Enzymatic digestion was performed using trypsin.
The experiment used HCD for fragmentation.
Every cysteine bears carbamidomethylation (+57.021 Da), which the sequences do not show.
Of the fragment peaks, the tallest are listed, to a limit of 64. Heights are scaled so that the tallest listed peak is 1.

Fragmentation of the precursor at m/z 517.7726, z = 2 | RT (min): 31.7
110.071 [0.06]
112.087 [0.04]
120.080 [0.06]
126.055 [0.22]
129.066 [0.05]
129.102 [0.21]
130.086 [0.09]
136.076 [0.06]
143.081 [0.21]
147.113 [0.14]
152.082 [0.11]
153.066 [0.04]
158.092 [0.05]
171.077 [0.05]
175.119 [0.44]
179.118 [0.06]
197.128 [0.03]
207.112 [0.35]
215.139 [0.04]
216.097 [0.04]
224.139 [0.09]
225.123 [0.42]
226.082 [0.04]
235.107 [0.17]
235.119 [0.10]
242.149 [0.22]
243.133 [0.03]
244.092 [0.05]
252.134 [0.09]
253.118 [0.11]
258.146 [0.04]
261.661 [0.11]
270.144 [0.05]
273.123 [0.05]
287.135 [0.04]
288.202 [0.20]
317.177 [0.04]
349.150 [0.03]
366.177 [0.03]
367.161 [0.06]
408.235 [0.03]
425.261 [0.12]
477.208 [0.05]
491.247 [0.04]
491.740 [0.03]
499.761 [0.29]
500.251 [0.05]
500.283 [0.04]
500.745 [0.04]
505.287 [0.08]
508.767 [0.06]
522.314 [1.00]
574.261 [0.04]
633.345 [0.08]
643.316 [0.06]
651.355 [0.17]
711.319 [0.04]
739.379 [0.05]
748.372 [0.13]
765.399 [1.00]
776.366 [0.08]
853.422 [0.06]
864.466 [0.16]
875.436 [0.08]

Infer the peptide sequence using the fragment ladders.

Since the precursor at m/z 517.7726 has charge 2+, its neutral mass is 1033.531 Da.

The y ions, taken from the C-terminus, build up from water plus a proton (19.018):
y1 175.119: +156.101 = R
y2 288.202: +113.083 = L/I
y3 425.261: +137.059 = H
y4 522.314: +97.053 = P
y5 651.355: +129.041 = E
y6 765.399: +114.044 = N
y7 864.466: +99.067 = V
Difference between MH+ and the last y ion: 170.07 = Q with the terminal +42.01

b ladder as read from the N-terminus, with a proton (1.007) as the base:
b1 171.077: +170.070 = Q with the terminal +42.01
b2 270.144: +99.067 = V

The matching peptide is [+42.0106]-QVNEPHIR; 1033.530 Da is its calculated mass. The steps do not tell L from I, so the letters chosen there are not shown by the ladders.

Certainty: 99%
Assigned peaks: [(175.119, "y1"), (288.202, "y2"), (425.261, "y3"), (522.314, "y4"), (261.661, "y4^2"), (651.355, "y5"), (765.399, "y6"), (864.466, "y7"), (171.077, "b1"), (270.144, "b2"), (158.092, "y1-17"), (408.235, "y3-17"), (505.287, "y4-17"), (633.345, "y5-18"), (317.177, "y5-18^2"), (748.372, "y6-17"), (252.134, "b2-18"), (253.118, "b2-17"), (366.177, "b3-18"), (367.161, "b3-17"), (143.081, "a1"), (242.149, "a2"), (508.767, "precursor-18^2"), (216.097, "int NE-28"), (226.082, "int NE-18"), (235.119, "int PH"), (244.092, "int NE"), (110.071, "immonium H"), (112.087, "immonium R-17")]